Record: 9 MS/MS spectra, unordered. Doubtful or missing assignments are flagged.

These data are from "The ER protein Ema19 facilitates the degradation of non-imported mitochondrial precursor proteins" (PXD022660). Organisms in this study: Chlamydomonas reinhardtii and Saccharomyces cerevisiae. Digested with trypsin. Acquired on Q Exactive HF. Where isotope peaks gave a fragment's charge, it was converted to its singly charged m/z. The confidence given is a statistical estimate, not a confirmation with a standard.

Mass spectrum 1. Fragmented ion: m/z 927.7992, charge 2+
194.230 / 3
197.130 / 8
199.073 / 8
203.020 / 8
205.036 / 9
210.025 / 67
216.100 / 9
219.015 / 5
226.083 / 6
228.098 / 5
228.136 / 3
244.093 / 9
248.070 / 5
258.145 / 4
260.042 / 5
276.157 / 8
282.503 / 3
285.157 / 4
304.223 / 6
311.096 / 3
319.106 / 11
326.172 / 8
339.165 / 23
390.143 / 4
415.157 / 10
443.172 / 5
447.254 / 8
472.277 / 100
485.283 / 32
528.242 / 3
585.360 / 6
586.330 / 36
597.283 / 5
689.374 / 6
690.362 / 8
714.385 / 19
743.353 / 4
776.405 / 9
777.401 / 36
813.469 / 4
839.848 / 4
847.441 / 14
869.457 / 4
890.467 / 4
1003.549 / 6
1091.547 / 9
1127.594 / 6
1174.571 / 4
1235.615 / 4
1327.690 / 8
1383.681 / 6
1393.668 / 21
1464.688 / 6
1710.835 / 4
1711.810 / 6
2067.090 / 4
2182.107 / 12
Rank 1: unidentified

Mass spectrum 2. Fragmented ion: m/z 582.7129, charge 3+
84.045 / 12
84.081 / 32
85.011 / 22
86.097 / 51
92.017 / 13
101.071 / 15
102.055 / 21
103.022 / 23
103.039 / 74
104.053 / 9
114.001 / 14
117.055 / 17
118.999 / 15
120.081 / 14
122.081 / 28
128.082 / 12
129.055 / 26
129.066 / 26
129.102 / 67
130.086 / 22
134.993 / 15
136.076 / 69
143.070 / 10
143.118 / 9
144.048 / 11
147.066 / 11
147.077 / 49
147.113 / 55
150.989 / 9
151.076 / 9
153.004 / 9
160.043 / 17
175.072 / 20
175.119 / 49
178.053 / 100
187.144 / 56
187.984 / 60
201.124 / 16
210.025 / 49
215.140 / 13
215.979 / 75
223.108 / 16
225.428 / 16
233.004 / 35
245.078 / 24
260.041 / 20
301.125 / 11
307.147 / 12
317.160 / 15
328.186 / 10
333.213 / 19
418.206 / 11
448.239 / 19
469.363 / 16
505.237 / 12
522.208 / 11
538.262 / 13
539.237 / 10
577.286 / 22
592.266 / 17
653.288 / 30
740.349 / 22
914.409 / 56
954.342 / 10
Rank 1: no peptide assigned

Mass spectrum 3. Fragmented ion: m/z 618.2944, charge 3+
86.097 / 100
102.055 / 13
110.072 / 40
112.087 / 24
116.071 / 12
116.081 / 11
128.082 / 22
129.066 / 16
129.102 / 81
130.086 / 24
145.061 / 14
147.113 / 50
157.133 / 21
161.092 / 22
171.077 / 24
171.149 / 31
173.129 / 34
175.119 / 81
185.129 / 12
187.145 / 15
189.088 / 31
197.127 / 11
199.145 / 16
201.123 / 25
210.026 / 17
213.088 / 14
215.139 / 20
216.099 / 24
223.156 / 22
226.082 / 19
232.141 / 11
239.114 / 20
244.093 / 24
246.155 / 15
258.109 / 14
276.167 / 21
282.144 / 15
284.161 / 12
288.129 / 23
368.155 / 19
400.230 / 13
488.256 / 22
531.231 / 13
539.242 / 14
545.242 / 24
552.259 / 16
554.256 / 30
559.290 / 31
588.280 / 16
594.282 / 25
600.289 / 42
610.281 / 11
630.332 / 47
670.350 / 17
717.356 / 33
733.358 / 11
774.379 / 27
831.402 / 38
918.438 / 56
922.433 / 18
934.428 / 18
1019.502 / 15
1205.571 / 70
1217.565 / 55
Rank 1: no peptide assigned

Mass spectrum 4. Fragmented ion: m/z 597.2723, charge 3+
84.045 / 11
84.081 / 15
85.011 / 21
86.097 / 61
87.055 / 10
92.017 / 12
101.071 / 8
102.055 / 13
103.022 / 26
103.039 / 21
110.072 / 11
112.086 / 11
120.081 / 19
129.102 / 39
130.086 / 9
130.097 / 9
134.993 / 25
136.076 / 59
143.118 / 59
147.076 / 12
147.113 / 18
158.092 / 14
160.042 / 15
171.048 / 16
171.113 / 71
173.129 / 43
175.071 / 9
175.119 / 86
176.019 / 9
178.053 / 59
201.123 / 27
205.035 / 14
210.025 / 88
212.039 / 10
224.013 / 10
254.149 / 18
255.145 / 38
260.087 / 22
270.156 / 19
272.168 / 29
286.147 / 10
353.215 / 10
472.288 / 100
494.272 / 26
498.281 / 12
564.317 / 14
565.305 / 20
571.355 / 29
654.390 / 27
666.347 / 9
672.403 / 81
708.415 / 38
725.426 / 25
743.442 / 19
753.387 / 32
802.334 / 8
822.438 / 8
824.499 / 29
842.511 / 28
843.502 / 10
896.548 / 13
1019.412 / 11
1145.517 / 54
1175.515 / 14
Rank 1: no reliable match

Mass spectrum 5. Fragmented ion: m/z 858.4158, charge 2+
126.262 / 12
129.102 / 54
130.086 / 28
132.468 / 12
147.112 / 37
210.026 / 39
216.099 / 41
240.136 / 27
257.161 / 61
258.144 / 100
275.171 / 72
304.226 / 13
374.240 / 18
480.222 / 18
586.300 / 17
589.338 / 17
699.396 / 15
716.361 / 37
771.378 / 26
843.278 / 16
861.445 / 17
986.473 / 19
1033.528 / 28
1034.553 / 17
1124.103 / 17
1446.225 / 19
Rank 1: no peptide assigned

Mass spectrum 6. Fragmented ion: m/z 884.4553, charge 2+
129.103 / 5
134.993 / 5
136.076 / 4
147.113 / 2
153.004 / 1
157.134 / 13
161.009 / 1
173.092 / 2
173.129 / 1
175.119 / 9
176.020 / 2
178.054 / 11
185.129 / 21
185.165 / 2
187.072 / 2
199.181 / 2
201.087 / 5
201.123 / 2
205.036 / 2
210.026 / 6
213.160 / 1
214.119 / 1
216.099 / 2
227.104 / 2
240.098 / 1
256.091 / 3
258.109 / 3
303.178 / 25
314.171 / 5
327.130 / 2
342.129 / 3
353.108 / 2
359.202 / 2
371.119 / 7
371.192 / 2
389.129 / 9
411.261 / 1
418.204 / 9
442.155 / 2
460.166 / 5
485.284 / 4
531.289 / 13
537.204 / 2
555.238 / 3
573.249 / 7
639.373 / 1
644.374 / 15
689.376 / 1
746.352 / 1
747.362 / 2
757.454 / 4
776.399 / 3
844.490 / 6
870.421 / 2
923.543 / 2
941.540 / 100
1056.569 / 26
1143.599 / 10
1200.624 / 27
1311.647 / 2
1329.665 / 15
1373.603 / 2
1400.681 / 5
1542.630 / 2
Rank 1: unassigned

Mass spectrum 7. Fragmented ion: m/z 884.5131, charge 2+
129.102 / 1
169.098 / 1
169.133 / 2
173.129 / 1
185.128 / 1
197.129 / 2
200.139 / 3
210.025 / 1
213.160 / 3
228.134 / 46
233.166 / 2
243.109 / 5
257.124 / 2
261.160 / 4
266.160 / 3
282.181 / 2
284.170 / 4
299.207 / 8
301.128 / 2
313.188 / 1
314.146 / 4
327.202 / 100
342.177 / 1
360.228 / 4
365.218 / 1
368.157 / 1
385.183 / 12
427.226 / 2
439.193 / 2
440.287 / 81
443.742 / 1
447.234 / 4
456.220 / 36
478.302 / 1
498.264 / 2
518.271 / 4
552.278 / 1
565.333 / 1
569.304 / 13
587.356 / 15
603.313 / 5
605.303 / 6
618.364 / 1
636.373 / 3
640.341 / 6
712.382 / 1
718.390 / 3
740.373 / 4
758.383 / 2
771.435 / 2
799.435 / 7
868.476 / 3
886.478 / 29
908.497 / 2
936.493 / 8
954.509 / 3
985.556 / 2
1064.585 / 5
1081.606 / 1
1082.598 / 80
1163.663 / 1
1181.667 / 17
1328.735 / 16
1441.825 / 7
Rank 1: not identified

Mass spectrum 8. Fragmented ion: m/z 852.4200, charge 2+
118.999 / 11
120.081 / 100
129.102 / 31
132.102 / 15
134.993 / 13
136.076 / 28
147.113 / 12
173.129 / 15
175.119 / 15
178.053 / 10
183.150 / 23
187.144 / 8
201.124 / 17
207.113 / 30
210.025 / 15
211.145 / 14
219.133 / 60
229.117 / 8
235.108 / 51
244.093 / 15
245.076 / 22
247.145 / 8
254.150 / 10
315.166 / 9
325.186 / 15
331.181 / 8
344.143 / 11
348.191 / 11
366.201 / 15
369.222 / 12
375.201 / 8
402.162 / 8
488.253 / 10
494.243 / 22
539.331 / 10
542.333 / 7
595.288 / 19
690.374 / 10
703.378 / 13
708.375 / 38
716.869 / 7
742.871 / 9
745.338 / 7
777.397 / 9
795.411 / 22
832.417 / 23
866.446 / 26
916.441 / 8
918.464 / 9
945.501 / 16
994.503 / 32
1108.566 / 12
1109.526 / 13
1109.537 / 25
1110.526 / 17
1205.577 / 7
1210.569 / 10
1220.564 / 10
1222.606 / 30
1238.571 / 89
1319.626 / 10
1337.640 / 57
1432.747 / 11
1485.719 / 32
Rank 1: no reliable match

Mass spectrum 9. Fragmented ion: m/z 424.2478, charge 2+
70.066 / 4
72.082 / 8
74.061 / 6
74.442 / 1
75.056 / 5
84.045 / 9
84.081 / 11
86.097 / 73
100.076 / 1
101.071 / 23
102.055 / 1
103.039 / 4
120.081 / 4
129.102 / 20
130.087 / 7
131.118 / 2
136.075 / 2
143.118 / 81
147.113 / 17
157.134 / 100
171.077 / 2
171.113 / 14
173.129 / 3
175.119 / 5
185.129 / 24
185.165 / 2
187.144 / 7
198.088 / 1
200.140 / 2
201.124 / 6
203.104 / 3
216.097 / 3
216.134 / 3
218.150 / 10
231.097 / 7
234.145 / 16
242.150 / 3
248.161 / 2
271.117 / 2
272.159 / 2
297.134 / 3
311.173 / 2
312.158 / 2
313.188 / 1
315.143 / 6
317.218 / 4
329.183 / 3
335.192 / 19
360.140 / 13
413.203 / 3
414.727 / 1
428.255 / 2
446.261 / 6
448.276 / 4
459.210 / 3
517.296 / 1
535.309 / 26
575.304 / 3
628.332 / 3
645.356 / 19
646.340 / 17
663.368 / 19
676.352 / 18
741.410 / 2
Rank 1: ALQSLTSK
How sure: 95%
Competing matches: none found
PTMs: none
Chemical formula: C36H66N10O13
Error: -0.0 ppm
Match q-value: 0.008
Peaks accounted for:
a2: 157.13
imm(L/I): 86.10
y5: 535.31
b2: 185.13
imm(Q): 101.07
y1-H2O: 129.10
y3: 335.19
y6: 663.37
y6-H2O: 645.36
y6-NH3: 646.34
y1: 147.11
y2: 234.15
imm(K-NH3): 84.08
imm(Q-NH3): 84.05
y1-NH3: 130.09
imm(T): 74.06
internal-SL: 201.12
y4: 448.28
internal-LQ: 242.15
y2-H2O: 216.13
internal-SL-CO: 173.13
internal-LQS: 329.18
internal-QS: 216.10
internal-LQS-H2O: 311.17
internal-QS-H2O: 198.09
y5-H2O: 517.30
b3: 313.19